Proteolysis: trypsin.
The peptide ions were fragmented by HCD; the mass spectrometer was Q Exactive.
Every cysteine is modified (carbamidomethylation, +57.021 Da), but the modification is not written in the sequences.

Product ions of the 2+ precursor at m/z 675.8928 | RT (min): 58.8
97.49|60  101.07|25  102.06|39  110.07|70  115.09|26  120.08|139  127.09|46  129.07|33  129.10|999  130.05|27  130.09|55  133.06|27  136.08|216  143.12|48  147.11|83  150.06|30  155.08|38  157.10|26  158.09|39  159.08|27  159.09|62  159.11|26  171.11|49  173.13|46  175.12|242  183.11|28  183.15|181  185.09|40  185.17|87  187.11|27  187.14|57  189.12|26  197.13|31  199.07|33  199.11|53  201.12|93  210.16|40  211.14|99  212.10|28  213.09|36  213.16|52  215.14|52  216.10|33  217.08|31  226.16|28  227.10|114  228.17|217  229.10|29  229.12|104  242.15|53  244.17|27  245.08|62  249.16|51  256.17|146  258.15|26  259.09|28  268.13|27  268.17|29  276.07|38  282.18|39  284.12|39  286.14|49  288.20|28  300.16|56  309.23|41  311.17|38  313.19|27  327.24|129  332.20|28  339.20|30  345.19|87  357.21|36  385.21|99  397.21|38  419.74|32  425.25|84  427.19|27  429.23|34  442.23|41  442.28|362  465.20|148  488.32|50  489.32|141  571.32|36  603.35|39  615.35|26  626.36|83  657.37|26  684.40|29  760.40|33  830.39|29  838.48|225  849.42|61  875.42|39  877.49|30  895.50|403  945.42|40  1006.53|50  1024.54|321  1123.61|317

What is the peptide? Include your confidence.
1. VKVEGPGIEPGIR (near certain)

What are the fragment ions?
895.50 (y9) | 442.28 (y4) | 1024.54 (y10) | 1123.61 (y11) | 175.12 (y1) | 838.48 (y8) | 228.17 (b2) | 327.24 (b3) | 211.14 (b2-NH3) | 425.25 (y4-NH3) | 626.36 (y12++) | 300.16 (int(GIE)) | 1006.53 (y10-H2O) | 286.14 (int(VEG)) | 309.23 (b3-H2O) | 210.16 (b2-H2O) | 158.09 (y1-NH3) | 102.06 (E immonium) | 284.12 (int(EGP)) | 397.21 (int(PGIE)) | 571.32 (y5) | 357.21 (int(KVE)) | 419.74 (y8++) | 339.20 (int(KVE-H2O)) | 877.49 (y9-H2O) | 684.40 (y6) | 268.17 (int(PGI)) | 212.10 (int(GPG)) | 288.20 (y2) | 268.13 (int(VEG-H2O))